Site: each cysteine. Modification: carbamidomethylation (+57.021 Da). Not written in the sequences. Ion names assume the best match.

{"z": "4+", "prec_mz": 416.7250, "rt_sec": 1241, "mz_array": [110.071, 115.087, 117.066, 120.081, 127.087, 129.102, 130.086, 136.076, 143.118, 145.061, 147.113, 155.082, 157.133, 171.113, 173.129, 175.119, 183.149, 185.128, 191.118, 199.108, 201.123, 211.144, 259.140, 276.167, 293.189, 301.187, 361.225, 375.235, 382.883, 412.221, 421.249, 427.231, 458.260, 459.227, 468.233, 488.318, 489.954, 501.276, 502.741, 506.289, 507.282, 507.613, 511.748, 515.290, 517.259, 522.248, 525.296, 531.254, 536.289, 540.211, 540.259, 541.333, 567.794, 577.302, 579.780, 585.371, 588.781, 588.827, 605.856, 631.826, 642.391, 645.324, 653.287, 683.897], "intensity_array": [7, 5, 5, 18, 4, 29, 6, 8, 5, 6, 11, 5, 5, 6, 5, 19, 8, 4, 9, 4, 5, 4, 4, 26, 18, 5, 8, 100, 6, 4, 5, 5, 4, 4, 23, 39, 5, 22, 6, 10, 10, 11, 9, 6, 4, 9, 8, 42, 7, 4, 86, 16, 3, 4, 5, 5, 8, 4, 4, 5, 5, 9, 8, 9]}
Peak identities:
ion	m/z
y3	375.235
b11(2+)	540.259
b11-H2O(2+)	531.254
y4	488.318
y2	276.167
y1	175.119
y5(2+)	293.189
y14(3+) 13C	507.613
y14(3+)	507.282
b10(2+)	511.748
b13(2+)	645.324
b12(2+)	588.781
int(PI-CO)	183.149
y7-H2O(2+)	361.225
b6	653.287
immonium H	110.071
y15(3+)	536.289
b2	145.061
b10-H2O(2+)	502.741
int(VT)	201.123
y6	642.391
a2	117.066
y5	585.371
int(GP)	155.082
y12(3+)	421.249
b12-H2O(2+)	579.780
int(VT-CO)	173.129
y2-NH3	259.140
parent-H2O(4+)	412.221
int(PI)	211.144
int(GP-CO)	127.087
Putative peptide: GSEEHLKSGPGPIVTR
How sure: 99%
Runners-up: none found
Modified residues: none; Monoisotopic mass: 1662.8689 Da; Backbone bonds with an ion: 10 of 15

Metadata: Recorded for this sample: run type: standard. Which fragmentation method? HCD. The peptides are synthetic standards.